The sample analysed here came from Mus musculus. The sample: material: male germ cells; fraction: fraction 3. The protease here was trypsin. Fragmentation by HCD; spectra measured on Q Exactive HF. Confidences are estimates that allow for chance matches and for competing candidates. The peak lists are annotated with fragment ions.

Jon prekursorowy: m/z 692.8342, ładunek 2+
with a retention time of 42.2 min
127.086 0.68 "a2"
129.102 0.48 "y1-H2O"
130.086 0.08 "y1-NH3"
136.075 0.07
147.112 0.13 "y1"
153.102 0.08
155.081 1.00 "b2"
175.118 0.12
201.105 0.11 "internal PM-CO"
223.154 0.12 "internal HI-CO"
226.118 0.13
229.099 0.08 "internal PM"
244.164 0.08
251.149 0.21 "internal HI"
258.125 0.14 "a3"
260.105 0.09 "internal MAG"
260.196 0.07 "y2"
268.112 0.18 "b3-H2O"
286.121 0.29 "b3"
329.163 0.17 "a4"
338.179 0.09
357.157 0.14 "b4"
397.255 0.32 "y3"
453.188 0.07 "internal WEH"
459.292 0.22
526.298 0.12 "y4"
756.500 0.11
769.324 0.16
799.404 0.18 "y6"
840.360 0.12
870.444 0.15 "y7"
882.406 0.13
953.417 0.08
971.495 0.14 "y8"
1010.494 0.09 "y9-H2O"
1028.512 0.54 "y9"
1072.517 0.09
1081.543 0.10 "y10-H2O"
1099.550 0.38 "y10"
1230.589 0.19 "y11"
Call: GPMAGTASWEHIK (confidence 0.99)
Modified residues: none
Theoretical neutral mass: 1383.6605 Da
Intensity explained: 81%
Bonds covered: 10 of 12
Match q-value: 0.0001
Protein match: tRNA-dihydrouridine(16/17) synthase [NAD(P)(+)]-like (Dus1l, Q8C2P3)
Protein positions: 183-195
Observed mass: 1383.654 Da
Order not fixed by the main ion series: G1-P2, S8-W9